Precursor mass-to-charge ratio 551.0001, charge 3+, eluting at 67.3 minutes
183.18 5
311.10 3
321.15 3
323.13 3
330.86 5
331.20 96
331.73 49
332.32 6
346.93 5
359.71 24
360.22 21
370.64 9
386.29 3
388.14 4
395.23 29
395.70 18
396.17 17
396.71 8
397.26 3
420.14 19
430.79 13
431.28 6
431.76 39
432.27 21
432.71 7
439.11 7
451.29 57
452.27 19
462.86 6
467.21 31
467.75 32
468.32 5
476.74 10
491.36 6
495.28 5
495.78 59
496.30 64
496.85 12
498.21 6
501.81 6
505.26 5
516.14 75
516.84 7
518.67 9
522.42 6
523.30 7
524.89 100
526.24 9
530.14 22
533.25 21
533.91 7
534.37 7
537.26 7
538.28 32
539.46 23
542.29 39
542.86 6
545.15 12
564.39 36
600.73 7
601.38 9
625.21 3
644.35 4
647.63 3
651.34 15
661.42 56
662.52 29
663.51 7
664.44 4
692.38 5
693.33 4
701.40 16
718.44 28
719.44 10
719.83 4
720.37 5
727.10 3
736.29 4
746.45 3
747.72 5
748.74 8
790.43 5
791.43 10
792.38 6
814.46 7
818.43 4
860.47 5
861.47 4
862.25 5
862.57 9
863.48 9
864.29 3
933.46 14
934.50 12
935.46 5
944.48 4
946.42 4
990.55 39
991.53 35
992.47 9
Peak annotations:
y3++ 331.20
y4++ 359.71
y5++ 395.23
y6++ 430.79
b5++ 431.76
y1 451.29
y1 M+1 452.27
b6++ 467.75
b7++ 495.78
prec-H2O+++ 545.15
y2 564.39
y3 661.42
y3 M+1 662.52
b3 692.38
y4-NH3 701.40
y4 718.44
y4 M+1 719.44
b4 791.43
b4 M+1 792.38
y6 860.47
b5 862.57
b6 933.46
b7 990.55
Proposed peptide: [TMTpro]-C[Carbamidomethyl]NLVAAGPIK[TMTpro]
ID confidence: very high, 99%
Mods: a TMTpro tag on the N-terminus, carbamidomethylation on C1 and a TMTpro tag on K10; Mass error: +0.0 ppm; Cleavages seen: 7 of 9; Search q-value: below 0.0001; Order taken from the database: C1-L3

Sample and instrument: Source species: Streptomyces formicae. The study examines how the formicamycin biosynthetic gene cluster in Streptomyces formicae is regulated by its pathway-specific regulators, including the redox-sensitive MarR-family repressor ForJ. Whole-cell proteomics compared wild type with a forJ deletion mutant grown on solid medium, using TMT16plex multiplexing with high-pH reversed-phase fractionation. The sample: material: whole-cell biomass; medium: SFM agar; time: 5 days growth. Proteolytic enzyme: trypsin. The measurements used Orbitrap Eclipse as the mass spectrometer and CID for fragmentation. MS2 resolution: low (0.5 m/z tolerance).